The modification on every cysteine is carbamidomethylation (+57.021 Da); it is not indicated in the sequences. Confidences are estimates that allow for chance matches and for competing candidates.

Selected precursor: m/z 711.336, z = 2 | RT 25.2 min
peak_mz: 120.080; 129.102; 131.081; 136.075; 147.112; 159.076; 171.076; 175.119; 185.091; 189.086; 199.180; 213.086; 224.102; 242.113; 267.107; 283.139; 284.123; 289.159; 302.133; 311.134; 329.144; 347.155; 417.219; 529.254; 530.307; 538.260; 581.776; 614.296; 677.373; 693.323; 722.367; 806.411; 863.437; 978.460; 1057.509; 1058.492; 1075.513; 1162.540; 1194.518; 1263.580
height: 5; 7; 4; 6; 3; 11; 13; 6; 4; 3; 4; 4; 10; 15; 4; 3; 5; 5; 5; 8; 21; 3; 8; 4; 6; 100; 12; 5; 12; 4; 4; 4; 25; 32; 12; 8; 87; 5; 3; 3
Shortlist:
#1 GTTSPN[Deamidated]GEFLQNR (0.99)
PTMs: deamidation on N6
Monoisotopic mass: 1420.6583 Da
Backbone bonds with an ion: 11 of 12
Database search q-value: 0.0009
From protein: carbonyl reductase (NADPH) (Cbr1, A0A2B4SA77)
Protein's organism: Stylophora pistillata
Measured neutral mass: 1420.657 Da
Residues whose order the peaks leave open: G1-T2
Ion assignments: 120.080 [imm F]; 131.081 [a2]; 159.076 [b2]; 171.076 [internal-TS-H2O]; 175.119 [y1]; 185.091 [internal-SP]; 189.086 [internal-TS]; 213.086 [internal-PN[Deamidated]]; 242.113 [b3-H2O]; 289.159 [y2]; 329.144 [b4-H2O]; 347.155 [b4]; 417.219 [y3]; 529.254 [y9-H2O²⁺]; 530.307 [y4]; 538.260 [y9²⁺]; 581.776 [y10²⁺]; 677.373 [y5]; 806.411 [y6]; 863.437 [y7]; 978.460 [y8]; 1057.509 [y9-H2O]; 1058.492 [y9-NH3]; 1075.513 [y9]; 1162.540 [y10]; 1263.580 [y11]

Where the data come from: Digestion: trypsin. Acquired with HCD fragmentation.